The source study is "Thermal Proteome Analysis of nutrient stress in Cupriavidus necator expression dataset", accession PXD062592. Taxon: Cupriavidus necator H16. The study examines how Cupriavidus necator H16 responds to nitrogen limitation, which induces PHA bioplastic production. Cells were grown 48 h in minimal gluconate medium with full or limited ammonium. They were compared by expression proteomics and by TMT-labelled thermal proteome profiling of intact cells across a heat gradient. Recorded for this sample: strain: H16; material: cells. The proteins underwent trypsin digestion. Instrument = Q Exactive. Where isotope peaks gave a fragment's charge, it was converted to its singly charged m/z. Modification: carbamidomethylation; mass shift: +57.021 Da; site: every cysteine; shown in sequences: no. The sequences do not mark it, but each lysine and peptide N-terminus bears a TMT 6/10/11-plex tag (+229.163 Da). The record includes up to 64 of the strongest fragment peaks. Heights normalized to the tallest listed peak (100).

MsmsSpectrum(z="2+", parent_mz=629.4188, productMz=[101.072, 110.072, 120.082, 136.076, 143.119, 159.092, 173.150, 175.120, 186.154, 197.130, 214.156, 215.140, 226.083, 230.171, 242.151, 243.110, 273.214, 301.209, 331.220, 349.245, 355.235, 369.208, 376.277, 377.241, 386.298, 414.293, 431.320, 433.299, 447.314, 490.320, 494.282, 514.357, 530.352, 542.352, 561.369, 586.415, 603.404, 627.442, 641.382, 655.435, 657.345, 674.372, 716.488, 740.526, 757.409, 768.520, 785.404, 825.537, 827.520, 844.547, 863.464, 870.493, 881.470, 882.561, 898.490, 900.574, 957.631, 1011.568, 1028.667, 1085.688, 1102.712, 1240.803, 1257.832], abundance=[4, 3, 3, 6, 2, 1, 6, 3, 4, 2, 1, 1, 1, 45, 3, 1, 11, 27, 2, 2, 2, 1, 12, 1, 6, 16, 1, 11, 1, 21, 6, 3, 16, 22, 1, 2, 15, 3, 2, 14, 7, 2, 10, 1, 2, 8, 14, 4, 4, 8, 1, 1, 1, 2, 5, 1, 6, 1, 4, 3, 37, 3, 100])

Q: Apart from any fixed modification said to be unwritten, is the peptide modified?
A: None to report.

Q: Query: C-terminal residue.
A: K (lysine).

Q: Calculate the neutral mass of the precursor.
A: Multiplying (m/z − 1.00728) by 2 gives a neutral mass of 1256.823 Da.

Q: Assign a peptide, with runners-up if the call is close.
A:
1. AIQLLGGK (prob. 0.99)

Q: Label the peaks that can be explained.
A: 376.277 y1 +K, 433.299 y2 +G, 490.320 y3 +G, 603.404 y4 +L, 716.488 y5 +L, 844.547 y6 +Q, 957.631 y7 +I, 301.209 b1 +A, 414.293 b2 +I, 542.352 b3 +Q, 655.435 b4 +L, 768.520 b5 +L, 825.537 b6 +G, 882.561 b7 +G, 827.520 y6-17, 273.214 a1, 386.298 a2, 514.357 a3, 627.442 a4, 740.526 a5, 1257.832 p, 355.235 internal-IQL, 101.072 imm Q, 230.171 tag ion